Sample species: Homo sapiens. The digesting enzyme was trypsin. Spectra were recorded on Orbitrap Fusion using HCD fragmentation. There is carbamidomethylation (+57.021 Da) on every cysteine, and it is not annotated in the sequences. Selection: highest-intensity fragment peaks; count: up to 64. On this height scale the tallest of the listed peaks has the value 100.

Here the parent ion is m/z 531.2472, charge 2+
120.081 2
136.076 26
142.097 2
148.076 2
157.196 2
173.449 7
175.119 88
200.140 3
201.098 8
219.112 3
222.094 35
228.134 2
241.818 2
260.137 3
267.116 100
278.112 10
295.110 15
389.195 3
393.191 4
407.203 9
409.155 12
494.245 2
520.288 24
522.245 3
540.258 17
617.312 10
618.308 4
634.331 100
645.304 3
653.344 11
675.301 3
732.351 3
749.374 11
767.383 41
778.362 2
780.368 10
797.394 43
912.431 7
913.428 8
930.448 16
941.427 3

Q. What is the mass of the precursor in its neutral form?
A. In daltons, 1060.480, from (m/z − 1.00728) × 2.

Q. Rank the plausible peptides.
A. MYNLFW[Dioxidation]R, probability 0.90

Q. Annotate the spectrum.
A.
mz,ion
267.116,a2+
175.119,y1+
767.383,y5+
136.076,Y immonium
540.258,y3+
930.448,y6+
295.110,b2+
409.155,b3+
653.344,y4+
278.112,YN internal
913.428,y6-NH3+
393.191,y2+
200.140,NL-CO internal
522.245,b4+
228.134,NL internal
120.081,F immonium
494.245,a4+

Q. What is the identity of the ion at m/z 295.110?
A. m/z 295.110: b2+, the first 2 residues (MY), charge 1+.

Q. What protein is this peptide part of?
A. Sestrin-2 (SESN2, P58004), residues 439 to 445.

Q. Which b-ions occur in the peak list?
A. b2, b3 and b4.